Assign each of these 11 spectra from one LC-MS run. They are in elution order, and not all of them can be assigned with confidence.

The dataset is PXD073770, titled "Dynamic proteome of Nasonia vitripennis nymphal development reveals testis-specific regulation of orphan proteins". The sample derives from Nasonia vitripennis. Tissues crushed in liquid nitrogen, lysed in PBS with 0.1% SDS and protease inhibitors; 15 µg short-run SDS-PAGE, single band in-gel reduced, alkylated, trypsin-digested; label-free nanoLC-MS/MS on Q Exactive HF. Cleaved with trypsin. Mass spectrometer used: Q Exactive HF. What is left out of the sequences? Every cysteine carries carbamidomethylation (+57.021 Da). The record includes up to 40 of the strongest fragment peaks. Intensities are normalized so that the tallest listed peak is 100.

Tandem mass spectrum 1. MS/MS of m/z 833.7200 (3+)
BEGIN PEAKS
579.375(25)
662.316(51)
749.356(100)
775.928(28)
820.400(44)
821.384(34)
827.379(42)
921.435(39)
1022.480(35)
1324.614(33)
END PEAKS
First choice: ERTEKEETAEGTNTTASANGSASR selected as M+2 (low, 55%); none of these (low, 45%)
Identified fragments:
y7	662.32
y8	749.36
y9	820.40
precursor-NH3+++	827.38
y10	921.44
y11	1022.48

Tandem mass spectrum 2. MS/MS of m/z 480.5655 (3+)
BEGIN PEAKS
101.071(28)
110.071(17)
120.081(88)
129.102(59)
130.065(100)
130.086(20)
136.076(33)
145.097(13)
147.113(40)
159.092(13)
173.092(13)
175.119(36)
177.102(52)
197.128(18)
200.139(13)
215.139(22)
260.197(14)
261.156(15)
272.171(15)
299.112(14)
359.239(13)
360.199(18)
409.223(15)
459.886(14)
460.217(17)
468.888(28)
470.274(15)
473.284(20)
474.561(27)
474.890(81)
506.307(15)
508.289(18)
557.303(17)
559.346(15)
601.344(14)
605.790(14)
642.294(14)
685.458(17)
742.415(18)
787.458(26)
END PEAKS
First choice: QTSIEIEQLNAR with a calcium ion in place of two protons (+37.947 Da); the site is not settled (low, 40%); none of these (low, 60%)
Identified fragments:
a1	101.07
y1	175.12
y3	360.20
y4	473.28
precursor-H2O+++	474.56
precursor-NH3+++	474.89
y5	601.34
y10++	605.79

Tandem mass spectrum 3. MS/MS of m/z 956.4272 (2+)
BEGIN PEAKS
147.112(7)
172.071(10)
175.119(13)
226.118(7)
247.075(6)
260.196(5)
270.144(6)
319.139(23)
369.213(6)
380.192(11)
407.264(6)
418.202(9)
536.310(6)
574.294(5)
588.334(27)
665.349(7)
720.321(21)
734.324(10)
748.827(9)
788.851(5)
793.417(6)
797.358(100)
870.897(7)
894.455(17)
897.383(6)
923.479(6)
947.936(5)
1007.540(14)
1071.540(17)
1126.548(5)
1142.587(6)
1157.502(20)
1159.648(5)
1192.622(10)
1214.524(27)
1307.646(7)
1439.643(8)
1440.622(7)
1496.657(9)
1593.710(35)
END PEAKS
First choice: MDENNDGQLTQEEFLK selected as M+1 (fairly high, 95%)
Bonds covered: 10 of 15
Identified fragments:
y1	147.11
b2	247.08
y2	260.20
y3	407.26
y4	536.31
y5	665.35
y7	894.46
y8	1007.54
y10	1192.62
y11	1307.65

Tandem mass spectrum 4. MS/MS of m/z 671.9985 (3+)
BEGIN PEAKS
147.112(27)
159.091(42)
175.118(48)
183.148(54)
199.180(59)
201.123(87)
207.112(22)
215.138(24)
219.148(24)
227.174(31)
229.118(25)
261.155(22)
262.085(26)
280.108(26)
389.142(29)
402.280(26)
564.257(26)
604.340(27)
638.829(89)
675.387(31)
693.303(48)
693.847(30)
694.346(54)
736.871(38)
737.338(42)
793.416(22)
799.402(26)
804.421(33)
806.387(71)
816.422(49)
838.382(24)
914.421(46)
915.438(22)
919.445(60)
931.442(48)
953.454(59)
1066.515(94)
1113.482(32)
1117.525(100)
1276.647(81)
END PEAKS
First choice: FSNM[+15.9949]LQPIFDEASDKVR selected as M+1 (high, 98%)
Bonds covered: 7 of 16
Identified fragments:
y1	175.12
a2	207.11
y3	402.28
y5	604.34
y11++	638.83
y12-H2O++	693.85
y12-NH3++	694.35
y7	804.42
y8	919.45
y9	1066.52
y11	1276.65

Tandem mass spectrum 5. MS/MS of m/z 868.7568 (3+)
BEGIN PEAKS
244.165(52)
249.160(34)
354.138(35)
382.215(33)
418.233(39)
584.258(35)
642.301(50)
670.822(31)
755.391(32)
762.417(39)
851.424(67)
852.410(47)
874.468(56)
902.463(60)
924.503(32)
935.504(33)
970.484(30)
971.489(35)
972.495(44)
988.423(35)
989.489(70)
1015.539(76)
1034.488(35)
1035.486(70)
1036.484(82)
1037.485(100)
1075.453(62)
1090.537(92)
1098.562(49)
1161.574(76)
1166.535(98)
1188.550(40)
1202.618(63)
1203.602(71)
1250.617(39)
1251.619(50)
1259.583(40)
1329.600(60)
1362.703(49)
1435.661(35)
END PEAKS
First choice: IHEQLTEAEDYLATDGQSALAEAK selected as M+1 (fairly high, 90%)
Bonds covered: 8 of 23
Identified fragments:
y4	418.23
b7	851.42
y9	874.47
y10-H2O	971.49
y10-H2O 13C	972.50
y10	989.49
b9-NH3	1034.49
b9-NH3 13C	1035.49
b9-NH3 13C2	1036.48
b9-NH3 13C3	1037.49
y11	1090.54
y12	1161.57
b10	1166.54
b11	1329.60

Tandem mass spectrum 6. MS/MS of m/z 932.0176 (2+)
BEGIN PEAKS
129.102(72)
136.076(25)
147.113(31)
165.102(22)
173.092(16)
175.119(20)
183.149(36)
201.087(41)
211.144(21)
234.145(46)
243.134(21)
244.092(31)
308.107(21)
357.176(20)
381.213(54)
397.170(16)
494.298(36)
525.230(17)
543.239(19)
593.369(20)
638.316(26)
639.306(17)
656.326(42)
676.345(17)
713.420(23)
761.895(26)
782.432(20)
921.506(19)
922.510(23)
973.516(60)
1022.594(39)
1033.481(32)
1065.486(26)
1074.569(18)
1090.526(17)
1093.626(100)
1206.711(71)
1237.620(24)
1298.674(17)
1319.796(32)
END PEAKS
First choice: EAVDQLIASDKVVIFSK selected as M+1 (high, 99%)
Bonds covered: 10 of 16
Identified fragments:
y1-H2O	129.10
y1	147.11
a2	173.09
b2	201.09
y2	234.15
int(DQ)	244.09
int(DQL)	357.18
y3	381.21
b4-H2O	397.17
y4	494.30
b5-H2O	525.23
b5	543.24
y5	593.37
b6-H2O	638.32
b6	656.33
precursor-H2O++	922.51
y9	1022.59
y10	1093.63
y11	1206.71
y12	1319.80

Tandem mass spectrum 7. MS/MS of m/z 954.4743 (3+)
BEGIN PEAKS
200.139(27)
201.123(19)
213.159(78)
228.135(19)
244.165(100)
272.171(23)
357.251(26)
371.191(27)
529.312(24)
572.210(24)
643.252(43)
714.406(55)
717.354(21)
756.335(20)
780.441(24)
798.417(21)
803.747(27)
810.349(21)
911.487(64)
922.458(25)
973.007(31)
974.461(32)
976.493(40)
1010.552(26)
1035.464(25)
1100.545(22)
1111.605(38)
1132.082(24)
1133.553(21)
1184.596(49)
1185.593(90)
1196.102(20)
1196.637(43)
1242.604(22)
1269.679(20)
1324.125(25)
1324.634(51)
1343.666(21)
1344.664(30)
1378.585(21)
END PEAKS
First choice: VIYGSTDGFHAVDLDSATVYDIYLPK selected as M+2 (fairly high, 90%)
Bonds covered: 8 of 25
Identified fragments:
b2	213.16
y2	244.17
y3	357.25
y7	911.49
y8	1010.55
y9	1111.61
y23++	1242.60
y11	1269.68
y24++	1324.13
y24++ 13C	1324.63

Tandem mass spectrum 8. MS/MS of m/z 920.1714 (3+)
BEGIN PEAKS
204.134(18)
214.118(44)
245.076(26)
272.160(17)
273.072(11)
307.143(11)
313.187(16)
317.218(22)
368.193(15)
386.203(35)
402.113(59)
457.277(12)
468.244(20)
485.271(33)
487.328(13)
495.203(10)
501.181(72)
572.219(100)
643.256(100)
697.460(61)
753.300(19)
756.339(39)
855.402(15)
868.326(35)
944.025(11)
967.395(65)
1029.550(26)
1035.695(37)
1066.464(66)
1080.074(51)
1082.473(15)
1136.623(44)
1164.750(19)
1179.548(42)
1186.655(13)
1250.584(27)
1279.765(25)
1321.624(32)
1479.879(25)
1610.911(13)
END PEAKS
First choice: TAVNVITGDQFMSLDEPLKPIGIIGK selected as M+2 (high, 99%)
Bonds covered: 13 of 25
Identified fragments:
y2	204.13
b3	272.16
int(VNV)	313.19
y3	317.22
b4-H2O	368.19
b4	386.20
a5	457.28
b5-NH3	468.24
b5	485.27
y5	487.33
y7	697.46
y19++	1029.55
y10	1035.70
y20++	1080.07
y21++	1136.62
y12	1279.77
y14	1479.88
y15	1610.91

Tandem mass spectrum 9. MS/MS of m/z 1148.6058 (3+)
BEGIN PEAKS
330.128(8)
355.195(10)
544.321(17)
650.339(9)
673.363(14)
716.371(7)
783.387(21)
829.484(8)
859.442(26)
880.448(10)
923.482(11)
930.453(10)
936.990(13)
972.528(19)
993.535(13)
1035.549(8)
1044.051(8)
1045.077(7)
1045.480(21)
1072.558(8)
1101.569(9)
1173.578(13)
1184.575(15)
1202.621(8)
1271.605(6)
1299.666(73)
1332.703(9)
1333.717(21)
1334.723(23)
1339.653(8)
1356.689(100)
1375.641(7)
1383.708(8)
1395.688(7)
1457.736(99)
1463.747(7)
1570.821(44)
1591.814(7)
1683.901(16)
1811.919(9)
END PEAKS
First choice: AEEPEKVFDKPIFTQLLTGPTELWEGQIAR selected as M+1 (high, 99%)
Bonds covered: 17 of 29
Identified fragments:
b3	330.13
int(PEK)	355.20
y5	544.32
y11++	650.34
y6	673.36
b7	783.39
y7	859.44
b15++	880.45
b8	930.45
b16++	936.99
y8	972.53
b17++	993.54
b18-NH3++	1035.55
b18++	1044.05
b9	1045.48
b19++	1072.56
y9	1101.57
b10	1173.58
y10	1202.62
y11	1299.67
y12-NH3	1339.65
y12	1356.69
b12	1383.71
y13	1457.74
y14	1570.82
y15	1683.90

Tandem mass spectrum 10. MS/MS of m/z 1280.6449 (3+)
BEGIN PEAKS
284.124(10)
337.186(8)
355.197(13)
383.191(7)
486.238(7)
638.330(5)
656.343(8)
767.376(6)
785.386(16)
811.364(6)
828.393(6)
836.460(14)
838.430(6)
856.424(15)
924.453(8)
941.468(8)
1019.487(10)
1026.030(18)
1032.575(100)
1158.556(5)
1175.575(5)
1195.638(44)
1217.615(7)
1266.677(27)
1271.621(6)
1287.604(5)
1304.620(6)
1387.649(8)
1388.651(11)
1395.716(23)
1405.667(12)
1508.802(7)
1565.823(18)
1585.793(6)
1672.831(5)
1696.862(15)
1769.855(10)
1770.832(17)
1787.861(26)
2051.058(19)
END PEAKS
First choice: FNGPPSEVLSFETPEGVPGTVMGLEAYPVGSTSMLLK selected as M+2 (fairly high, 90%)
Bonds covered: 14 of 36
Identified fragments:
int(PEG)	284.12
int(VPGT)	355.20
int(PEGV)	383.19
int(PGTVM)	486.24
b8-NH3	811.36
b8	828.39
y8	836.46
b9-NH3	924.45
b9	941.47
y20++	1026.03
y10	1032.58
b11-NH3	1158.56
b11	1175.58
y11	1195.64
y12	1266.68
b12-NH3	1287.60
b12	1304.62
b13-H2O	1387.65
b13-NH3	1388.65
y13	1395.72
b13	1405.67
y14	1508.80
y15	1565.82
y16	1696.86
b17-H2O	1769.86
b17-NH3	1770.83
b17	1787.86
y20	2051.06

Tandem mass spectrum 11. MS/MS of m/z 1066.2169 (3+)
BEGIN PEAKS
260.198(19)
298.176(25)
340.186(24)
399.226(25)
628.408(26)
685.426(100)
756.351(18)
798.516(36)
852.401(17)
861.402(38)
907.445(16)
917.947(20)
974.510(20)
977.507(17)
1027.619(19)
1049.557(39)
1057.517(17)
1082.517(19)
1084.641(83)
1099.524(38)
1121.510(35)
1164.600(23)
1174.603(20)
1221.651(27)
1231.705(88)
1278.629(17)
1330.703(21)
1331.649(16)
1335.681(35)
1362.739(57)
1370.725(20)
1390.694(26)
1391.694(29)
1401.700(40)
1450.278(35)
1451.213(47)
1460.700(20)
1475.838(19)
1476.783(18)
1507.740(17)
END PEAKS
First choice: SPITQNDLTEPIEFNLMFGTQIGPTGLIK and a sodium ion in place of a proton (+21.982 Da), position not fixed by the fragments (fairly high, 90%)
Identified fragments:
y2	260.20
b3	298.18
int(PIE)	340.19
b4	399.23
y6	628.41
y7	685.43
b7	756.35
y8	798.52
b8-NH3	852.40
y10	1027.62
y11	1084.64
b10	1121.51
y21++	1164.60
y12	1231.71
b12	1331.65
y24++	1335.68
y13	1362.74
y25-H2O++	1390.69
b13	1460.70
y14	1475.84